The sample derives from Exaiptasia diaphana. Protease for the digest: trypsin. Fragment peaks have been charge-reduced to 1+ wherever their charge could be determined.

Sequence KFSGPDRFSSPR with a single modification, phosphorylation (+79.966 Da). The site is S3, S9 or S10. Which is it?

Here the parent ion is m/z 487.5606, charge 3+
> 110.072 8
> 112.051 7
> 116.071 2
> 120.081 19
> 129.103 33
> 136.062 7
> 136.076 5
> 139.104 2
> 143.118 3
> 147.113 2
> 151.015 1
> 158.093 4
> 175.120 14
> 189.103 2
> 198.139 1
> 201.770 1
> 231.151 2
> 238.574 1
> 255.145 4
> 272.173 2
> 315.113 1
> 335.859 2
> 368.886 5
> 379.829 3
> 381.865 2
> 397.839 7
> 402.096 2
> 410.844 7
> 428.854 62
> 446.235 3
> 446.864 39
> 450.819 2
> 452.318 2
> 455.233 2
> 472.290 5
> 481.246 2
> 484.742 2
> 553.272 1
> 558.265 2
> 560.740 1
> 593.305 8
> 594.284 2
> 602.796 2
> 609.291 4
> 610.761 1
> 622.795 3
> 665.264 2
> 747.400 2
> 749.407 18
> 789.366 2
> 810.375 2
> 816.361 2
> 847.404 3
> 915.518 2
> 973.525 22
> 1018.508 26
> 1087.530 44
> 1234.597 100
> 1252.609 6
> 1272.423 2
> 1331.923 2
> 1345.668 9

The modified residue is S3: KFS[Phospho]GPDRFSSPR. S3, not S9, is consistent with y5 at 593.305, y6 at 749.407 and y9 at 1018.508. The ions y5 at 593.305, y6 at 749.407 and y9 at 1018.508 fit S3 and not S10.

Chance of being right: 99%
Ions assigned: {"imm F": 120.081, "y1-NH3": 158.093, "y1": 175.120, "y2-NH3": 255.145, "y2": 272.173, "y4": 446.235, "y8^2": 481.246, "y5": 593.305, "y6": 749.407, "y7-NH3": 847.404, "y9": 1018.508, "y10-H3PO4": 1087.530, "y11-H3PO4": 1234.597}